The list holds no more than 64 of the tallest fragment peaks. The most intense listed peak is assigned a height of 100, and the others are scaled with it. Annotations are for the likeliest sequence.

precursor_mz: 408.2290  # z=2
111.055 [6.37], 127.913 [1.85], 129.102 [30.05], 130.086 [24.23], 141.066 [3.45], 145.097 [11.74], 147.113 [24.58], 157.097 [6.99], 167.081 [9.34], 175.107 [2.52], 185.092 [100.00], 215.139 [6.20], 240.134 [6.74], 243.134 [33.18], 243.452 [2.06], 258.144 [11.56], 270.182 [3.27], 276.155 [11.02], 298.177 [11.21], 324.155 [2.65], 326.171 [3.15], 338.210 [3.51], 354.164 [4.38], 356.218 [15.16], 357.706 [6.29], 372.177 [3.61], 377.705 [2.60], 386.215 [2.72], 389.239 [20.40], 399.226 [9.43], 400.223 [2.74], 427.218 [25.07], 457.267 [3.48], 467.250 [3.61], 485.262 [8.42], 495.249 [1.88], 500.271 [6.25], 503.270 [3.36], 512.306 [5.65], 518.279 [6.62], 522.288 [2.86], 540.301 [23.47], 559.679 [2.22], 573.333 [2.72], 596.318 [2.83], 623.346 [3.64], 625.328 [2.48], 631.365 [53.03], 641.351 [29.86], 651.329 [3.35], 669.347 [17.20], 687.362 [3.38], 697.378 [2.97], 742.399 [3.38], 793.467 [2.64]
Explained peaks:
- y1, 147.113
- y2, 276.155
- y4, 518.279
- y5, 631.365
- b2, 185.092
- b3, 298.177
- b5, 540.301
- b6, 669.347
- y1-H2O, 129.102
- y1-NH3, 130.086
- y2-H2O, 258.144
- y4-H2O, 500.271
- b2-H2O, 167.081
- b5-H2O, 522.288
- b6-H2O, 651.329
- a2, 157.097
- a3, 270.182
- a5, 512.306
- a6, 641.351
- p-H2O(2+), 399.226
- int(LE-CO), 215.139
- int(LE), 243.134
- int(ILE-H2O), 338.210
- int(LEE-H2O), 354.164
- int(ILE), 356.218
- int(LEE), 372.177
- int(ILEE), 485.262
Best hit: SPILEEK (prob. 40%); SPIELEK (prob. 20%)
Two adjacent residues could be the other way round.
Neutral mass: 814.443 Da

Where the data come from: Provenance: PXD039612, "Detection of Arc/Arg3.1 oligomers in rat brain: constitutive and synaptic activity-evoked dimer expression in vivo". This one is from Rattus norvegicus. enzyme=trypsin. Tandem mass spectra were obtained on Orbitrap Exploris 480 by means of HCD fragmentation.